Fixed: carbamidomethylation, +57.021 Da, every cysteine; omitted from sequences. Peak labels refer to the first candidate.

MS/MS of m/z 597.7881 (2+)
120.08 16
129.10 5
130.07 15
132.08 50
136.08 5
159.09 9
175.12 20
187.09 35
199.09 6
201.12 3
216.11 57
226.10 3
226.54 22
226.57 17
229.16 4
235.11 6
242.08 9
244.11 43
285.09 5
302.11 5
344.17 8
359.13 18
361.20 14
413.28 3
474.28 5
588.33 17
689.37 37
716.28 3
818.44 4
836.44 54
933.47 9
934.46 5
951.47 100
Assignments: 120.08 = F immonium; 159.09 = W immonium; 175.12 = y1; 216.11 = a2; 226.10 = b2-H2O; 244.11 = b2; 302.11 = internal WD; 344.17 = y2-NH3; 359.13 = b3; 361.20 = y2; 474.28 = y3; 588.33 = y4; 689.37 = y5; 836.44 = y6; 951.47 = y7
Proposed peptide: GWDFTNIWR
Probability correct: 0.99
Modified residues: none; Molecular formula: C57H75N15O14; Monoisotopic mass: 1193.5618 Da; Precursor error: -0.1 ppm; Cleavages seen: 7 of 8; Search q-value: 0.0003; Source protein: GLUG domain-containing protein (CBS1_07545, A0ABX5QT97); Position in protein: 725-733; Measured neutral mass: 1193.562 Da; Termini: one end was not made by the enzyme; Order not shown by the fragments: G1-W2

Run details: The sample was obtained from Fervidobacterium changbaicum. Sample details: strain: CBS-1; genome: CP026721. Protease: trypsin. Run on Orbitrap Exploris 480.